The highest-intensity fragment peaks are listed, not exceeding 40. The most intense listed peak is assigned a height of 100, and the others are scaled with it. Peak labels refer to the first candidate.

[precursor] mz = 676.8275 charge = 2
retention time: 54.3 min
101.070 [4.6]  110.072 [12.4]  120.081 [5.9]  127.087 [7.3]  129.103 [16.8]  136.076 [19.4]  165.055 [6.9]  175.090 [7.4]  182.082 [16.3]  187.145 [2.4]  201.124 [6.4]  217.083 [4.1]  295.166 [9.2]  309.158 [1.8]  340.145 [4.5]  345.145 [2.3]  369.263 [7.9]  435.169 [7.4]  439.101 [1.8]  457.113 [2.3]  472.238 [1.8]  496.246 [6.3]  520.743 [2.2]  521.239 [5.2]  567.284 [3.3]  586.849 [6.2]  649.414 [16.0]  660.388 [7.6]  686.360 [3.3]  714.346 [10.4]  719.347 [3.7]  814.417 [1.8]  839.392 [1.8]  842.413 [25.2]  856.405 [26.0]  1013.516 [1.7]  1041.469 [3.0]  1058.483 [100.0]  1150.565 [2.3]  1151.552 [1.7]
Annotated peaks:
m/z 182.082: y1
m/z 295.166: y2
m/z 1013.516: y8
m/z 1150.565: y9
m/z 340.145: b3
m/z 496.246: b4
m/z 567.284: b5
m/z 714.346: b6
m/z 842.413: b7
m/z 472.238: b8^2
m/z 1058.483: b9
m/z 839.392: y7-18
m/z 1041.469: b9-17
m/z 520.743: b9-18^2
m/z 521.239: b9-17^2
m/z 175.090: a2
m/z 686.360: a6
m/z 814.417: a7
m/z 217.083: internal TD
m/z 345.145: internal QTD
m/z 101.070: imm Q
m/z 110.072: imm H
m/z 120.081: imm F
m/z 136.076: imm Y
Leading candidate: AMHRAFQTDLY [0.99]
Chemical formula: C60H89N17O17S
Calculated monoisotopic mass: 1351.6343 Da
Precursor error: +4.5 ppm
Explained intensity: 68%
Bond coverage: 9 of 10
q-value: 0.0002
From protein: BBSome complex member BBS1 (BBS1, Q8NFJ9)
Neutral mass: 1351.640 Da
Residues the ladder does not order: A1-M2

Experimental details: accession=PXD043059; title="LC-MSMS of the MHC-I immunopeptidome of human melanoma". The specimen is from Homo sapiens. No protease digestion was performed before the peptides were measured. MS instrument: orbitrap.